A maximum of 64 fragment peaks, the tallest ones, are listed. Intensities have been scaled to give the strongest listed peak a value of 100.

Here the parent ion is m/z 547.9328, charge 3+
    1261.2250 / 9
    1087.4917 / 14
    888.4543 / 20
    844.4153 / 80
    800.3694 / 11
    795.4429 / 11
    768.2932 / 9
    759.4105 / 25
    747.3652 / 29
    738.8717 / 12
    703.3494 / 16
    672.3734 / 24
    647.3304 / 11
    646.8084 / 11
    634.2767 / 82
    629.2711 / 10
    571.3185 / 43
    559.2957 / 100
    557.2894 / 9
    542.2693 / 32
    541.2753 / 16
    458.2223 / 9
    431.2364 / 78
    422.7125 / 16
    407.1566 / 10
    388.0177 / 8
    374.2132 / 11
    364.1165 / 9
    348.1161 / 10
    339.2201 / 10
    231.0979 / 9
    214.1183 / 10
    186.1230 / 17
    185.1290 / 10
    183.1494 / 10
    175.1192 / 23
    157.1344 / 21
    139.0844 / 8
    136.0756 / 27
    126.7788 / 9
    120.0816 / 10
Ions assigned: Y immonium (136.0756) | a2 (157.1344) | y1 (175.1192) | b2 (185.1290) | internal M[Oxidation]ES (364.1165) | y4 (374.2132) | internal STAM[Oxidation] (407.1566) | y5 (431.2364) | internal ESIQ (458.2223) | y6 (559.2957) | y7 (672.3734) | y8 (759.4105) | y9 (888.4543)
Plausible peptides:
* ALYSTAM[Oxidation]ESIQGGAAR	0.99
Theoretical neutral mass: 1640.7828 Da
Explained intensity: 41%
Bond coverage: 8 of 15
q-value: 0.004
Taxon: Rattus norvegicus
Precursor neutral mass: 1640.777 Da
Stretches of unproven order: A1-L2, Y3-M7, G13-A15

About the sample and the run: Sampled organism(s): Rattus norvegicus. Peptides were generated by digestion with trypsin. Instrument = Orbitrap Exploris 480; fragmentation = HCD.